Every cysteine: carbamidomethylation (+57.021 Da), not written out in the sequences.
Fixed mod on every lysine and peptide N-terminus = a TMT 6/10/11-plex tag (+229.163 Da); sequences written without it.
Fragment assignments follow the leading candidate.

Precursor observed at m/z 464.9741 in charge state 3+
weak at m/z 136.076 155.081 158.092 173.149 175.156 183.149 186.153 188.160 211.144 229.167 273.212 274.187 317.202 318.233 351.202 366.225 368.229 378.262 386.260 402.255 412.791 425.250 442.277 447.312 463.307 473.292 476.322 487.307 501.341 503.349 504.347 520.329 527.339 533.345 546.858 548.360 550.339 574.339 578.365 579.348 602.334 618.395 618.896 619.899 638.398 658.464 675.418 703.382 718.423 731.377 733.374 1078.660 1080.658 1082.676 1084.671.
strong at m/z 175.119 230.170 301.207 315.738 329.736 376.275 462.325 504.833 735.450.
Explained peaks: 175.12 y1 +R; 442.28 y4 +GPL; 638.40 y6 +PV; 735.45 y7 +P; 368.23 y7^2+; 546.86 y8^2+ +K; 301.21 b1 +A; 658.46 b2 +K; 329.74 b2^2+; 378.26 b3^2+ +P; 476.32 b5^2+ +PV; 504.83 b6^2+ +G; 158.09 y1-NH3; 425.25 y4-NH3; 718.42 y7-NH3; 273.21 a1; 351.20 int(PPVG); 230.17 intact tag
Leading candidate: AKPPVGPLR
Probability correct: 99%
Mass error: -1.0 ppm
Backbone bonds with an ion: 6 of 8
Termini: one end was not made by the enzyme
Order taken from the database: P4-V5, P7-L8

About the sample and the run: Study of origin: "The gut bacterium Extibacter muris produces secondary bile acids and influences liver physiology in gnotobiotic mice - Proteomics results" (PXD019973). Organism(s): Mus musculus. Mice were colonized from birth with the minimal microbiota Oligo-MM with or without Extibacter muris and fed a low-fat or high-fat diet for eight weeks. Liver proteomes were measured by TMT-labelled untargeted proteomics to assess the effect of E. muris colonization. Conditions of this sample: material: liver. Proteins were proteolysed with trypsin. Spectra were acquired on Q Exactive HF.